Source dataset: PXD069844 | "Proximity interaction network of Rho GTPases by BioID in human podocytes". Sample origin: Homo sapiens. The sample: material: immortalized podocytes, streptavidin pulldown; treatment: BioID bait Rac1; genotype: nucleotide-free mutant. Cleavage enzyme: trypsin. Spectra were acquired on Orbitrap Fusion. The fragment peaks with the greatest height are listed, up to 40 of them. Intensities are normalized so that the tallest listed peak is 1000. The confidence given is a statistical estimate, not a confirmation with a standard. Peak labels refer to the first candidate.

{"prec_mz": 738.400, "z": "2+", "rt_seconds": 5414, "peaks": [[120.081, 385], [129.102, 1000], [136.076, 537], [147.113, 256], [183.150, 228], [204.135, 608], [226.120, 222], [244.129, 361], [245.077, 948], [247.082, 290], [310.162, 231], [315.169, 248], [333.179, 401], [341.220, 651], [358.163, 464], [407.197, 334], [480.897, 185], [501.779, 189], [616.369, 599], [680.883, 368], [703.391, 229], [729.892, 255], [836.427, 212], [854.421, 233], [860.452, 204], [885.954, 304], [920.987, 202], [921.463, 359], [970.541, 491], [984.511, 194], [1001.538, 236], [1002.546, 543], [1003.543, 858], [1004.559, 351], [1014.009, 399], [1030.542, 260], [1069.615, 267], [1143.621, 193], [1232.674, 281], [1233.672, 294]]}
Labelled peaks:
147.113 → y1
204.135 → y2
333.179 → y3
616.369 → y6
970.541 → y7
1069.615 → y8
1232.674 → y9
680.883 → y10++
244.129 → b2
407.197 → b3
1030.542 → b7
1143.621 → b8
129.102 → y1-H2O
315.169 → y3-H2O
226.120 → b2-H2O
1002.546 → a7
729.892 → prec-NH3++
136.076 → immonium Y
1233.672 → y9 M+1
Sequences that fit:
1) DKYVK[+226.0776]GLIEGK - 0.90
Modifications: biotinylation on K5 | Theoretical neutral mass: 1474.7854 Da | Organism: Homo sapiens | Observed mass: 1474.785 Da | Residues the ladder does not order: G6-L7